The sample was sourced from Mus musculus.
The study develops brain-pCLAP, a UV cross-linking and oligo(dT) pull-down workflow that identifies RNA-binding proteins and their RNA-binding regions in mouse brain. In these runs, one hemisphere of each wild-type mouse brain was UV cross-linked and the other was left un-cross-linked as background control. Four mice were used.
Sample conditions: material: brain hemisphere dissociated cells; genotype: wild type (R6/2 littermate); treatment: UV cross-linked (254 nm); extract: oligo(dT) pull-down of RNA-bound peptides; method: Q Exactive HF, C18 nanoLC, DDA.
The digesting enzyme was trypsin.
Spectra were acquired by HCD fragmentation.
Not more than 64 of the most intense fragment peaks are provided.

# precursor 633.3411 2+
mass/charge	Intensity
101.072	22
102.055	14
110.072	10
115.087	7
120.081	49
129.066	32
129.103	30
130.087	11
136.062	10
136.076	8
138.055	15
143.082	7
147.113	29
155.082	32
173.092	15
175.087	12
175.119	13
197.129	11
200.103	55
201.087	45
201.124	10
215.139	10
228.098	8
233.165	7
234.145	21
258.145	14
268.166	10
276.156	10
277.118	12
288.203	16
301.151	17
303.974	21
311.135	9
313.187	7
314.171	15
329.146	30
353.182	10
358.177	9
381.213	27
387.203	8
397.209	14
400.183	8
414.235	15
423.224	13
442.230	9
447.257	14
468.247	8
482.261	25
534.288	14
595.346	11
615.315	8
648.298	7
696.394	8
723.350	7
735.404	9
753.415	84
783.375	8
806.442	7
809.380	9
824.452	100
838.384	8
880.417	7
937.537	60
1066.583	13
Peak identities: 147.113 [y1 +K], 234.145 [y2 +S], 381.213 [y3 +F], 482.261 [y4 +T], 595.346 [y5 +L], 696.394 [y6 +T], 753.415 [y7 +G], 824.452 [y8 +A], 937.537 [y9 +L], 1066.583 [y10 +E], 129.066 [b2 +GA], 200.103 [b3 +A], 329.146 [b4 +E], 442.230 [b5 +L], 129.103 [y1-H2O], 130.087 [y1-NH3], 735.404 [y7-H2O], 806.442 [y8-H2O], 311.135 [b4-H2O], 101.072 [a2], 301.151 [a4], 414.235 [a5], 115.087 [internal AA-CO], 143.082 [internal AA], 173.092 [internal AE-CO], 197.129 [internal TL-H2O], 201.087 [internal AE], 215.139 [internal TL], 314.171 [internal AEL], 102.055 [imm. E], 120.081 [imm. F]
Potential peptides:
* GAAELAGTLTFSK (high, 99%)
Modified residues: none | Elemental formula: C56H92N14O19 | Mass error: +1.1 ppm | Bonds covered: 11 of 12 | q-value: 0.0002 | Observed mass: 1264.668 Da